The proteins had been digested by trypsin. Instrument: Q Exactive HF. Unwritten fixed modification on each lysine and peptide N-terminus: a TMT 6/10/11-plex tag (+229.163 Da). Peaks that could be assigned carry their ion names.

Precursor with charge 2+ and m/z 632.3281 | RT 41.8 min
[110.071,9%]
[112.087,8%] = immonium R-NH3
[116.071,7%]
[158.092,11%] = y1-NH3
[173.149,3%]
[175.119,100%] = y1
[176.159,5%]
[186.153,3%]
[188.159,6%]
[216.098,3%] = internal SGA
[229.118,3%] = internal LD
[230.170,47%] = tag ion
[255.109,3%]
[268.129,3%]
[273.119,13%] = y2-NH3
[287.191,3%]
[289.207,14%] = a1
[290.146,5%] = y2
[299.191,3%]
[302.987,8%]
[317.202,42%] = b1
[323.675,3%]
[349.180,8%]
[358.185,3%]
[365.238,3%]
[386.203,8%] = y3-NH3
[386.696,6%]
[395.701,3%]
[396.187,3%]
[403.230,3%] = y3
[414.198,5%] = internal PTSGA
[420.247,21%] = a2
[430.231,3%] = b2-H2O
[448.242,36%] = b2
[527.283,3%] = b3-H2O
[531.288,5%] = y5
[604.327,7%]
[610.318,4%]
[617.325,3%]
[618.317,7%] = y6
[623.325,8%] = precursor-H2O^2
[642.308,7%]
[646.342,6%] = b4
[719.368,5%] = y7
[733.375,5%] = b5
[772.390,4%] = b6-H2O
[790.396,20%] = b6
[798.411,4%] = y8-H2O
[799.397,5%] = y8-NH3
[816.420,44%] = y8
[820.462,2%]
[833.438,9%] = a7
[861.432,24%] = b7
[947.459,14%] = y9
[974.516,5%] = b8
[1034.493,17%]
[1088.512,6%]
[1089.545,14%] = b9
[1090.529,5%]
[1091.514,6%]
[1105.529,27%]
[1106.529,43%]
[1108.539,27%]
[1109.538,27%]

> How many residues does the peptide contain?
Its length is 10 residues.

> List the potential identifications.
SMPTSGALDR
Match probability: 0.99
Other possibilities: none